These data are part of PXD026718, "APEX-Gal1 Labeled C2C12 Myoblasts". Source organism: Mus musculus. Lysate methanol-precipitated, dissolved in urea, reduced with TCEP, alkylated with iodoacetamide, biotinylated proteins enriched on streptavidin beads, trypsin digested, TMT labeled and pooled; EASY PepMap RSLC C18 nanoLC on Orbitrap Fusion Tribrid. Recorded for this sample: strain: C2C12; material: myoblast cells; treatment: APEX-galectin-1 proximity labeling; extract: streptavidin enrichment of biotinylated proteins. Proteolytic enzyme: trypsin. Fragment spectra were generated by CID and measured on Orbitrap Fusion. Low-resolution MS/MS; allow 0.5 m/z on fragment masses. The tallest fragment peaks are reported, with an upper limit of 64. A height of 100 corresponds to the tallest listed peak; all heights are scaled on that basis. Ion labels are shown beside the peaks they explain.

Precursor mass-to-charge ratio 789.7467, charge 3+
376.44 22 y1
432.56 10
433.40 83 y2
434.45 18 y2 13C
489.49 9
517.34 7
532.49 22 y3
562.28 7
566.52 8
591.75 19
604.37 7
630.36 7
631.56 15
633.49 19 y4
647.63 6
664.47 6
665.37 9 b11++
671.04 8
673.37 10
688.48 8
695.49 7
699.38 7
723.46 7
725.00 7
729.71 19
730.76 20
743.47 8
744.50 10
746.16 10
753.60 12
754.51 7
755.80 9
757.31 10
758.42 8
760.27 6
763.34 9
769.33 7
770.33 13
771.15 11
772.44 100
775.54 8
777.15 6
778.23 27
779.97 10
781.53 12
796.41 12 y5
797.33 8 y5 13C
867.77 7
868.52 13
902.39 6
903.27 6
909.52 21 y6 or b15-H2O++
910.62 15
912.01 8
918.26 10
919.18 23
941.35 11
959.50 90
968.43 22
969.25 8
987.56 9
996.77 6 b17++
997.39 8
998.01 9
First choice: FGIIC[+57.0215]MEDLIHEIYTVGK[+229.1629]
Probability: 99%
Modified residues: carbamidomethylation on C5 and a TMT 6/10/11-plex tag on K18 | Molecular formula: C105[13C]4H172N23[15N]O30S2 | Calculated monoisotopic mass: 2366.2217 Da | Precursor error: -1.5 ppm | Cleavages seen: 6 of 17 | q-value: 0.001 | Organism: Mus musculus | Residues the ladder does not order: F1-H11, E12-I13